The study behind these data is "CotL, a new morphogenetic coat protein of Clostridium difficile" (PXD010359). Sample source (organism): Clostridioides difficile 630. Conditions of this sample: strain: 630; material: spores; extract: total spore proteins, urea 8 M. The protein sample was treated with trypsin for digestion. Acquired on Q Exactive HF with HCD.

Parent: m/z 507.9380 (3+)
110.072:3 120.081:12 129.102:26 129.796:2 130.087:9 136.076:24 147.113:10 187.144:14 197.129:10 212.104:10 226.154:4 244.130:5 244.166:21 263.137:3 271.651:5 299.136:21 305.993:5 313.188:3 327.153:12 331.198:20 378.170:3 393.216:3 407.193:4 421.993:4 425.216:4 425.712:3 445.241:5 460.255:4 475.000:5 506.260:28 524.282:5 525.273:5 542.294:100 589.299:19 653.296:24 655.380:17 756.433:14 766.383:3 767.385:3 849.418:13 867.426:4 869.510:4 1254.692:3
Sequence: KDYVM(ox)ITIPNSPK (confident, 99%)
PTMs: oxidation on M5
Elemental formula: C68H112N16O21S
Error: +0.9 ppm
Intensity explained: 85%
Bonds covered: 11 of 12
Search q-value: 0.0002
Protein's organism: Clostridioides difficile
Order not fixed by the main ion series: K1-D2
Fragment ions:
- y1-H2O, 129.102
- y1-NH3, 130.087
- immonium Y, 136.076
- y1, 147.113
- int. PN, 212.104
- y2-H2O, 226.154
- b2, 244.130
- y2, 244.166
- y5-NH3^2, 263.137
- y5^2, 271.651
- int. PNS, 299.136
- y3-H2O, 313.188
- b5^2, 327.153
- y3, 331.198
- b3, 407.193
- b7-H2O^2, 425.216
- y4, 445.241
- b4, 506.260
- y5-H2O, 524.282
- y5-NH3, 525.273
- y5, 542.294
- b5-CH4SO, 589.299
- b5, 653.296
- y6, 655.380
- y7, 756.433
- b6, 766.383
- b7-H2O, 849.418
- b7, 867.426
- y8, 869.510